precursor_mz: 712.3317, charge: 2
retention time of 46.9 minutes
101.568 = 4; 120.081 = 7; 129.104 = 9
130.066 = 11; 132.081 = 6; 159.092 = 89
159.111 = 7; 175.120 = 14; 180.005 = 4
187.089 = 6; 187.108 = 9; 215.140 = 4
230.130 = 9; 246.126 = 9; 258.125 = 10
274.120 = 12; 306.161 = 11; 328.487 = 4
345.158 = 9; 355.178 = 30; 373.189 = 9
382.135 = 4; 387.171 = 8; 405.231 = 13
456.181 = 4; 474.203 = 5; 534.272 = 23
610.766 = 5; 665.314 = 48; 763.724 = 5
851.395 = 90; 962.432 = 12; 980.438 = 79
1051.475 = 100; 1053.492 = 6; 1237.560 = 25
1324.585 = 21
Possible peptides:
* VSWAEWMEVMR - secure, 99%
Modifications: none
Chemical formula: C64H94N16O17S2
Theoretical neutral mass: 1422.6424 Da
Precursor error: +4.5 ppm
Cleavages seen: 10 of 10
Observed mass: 1422.649 Da
Fragment annotation: 1051.48 is y8, 851.40 is y6, 159.09 is imm(W), 980.44 is y7, 665.31 is y5, 355.18 is b3-H2O, 1237.56 is y9, 534.27 is y4, 1324.59 is y10, 175.12 is y1, 405.23 is y3, 962.43 is y7-H2O, 274.12 is internal-SW, 306.16 is y2, 258.13 is internal-WA, 187.11 is b2, 373.19 is b3, 345.16 is internal-SWA, 230.13 is internal-WA-CO, 246.13 is internal-SW-CO, 387.17 is internal-WAE, 159.11 is a2, 474.20 is internal-SWAE, 610.77 is y9-NH3++

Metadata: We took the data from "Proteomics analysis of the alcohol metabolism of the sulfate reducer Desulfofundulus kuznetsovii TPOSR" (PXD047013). Material from Desulfofundulus sp. TPOSR was analysed. Recorded for this sample: strain: TPOSR (DSM 110707); genome: GCF_011393055.1; material: cells; treatment: lactate (20 mM) as electron donor; time: mid-exponential phase. The digest was prepared with trypsin. Setup: Orbitrap Exploris 480, HCD.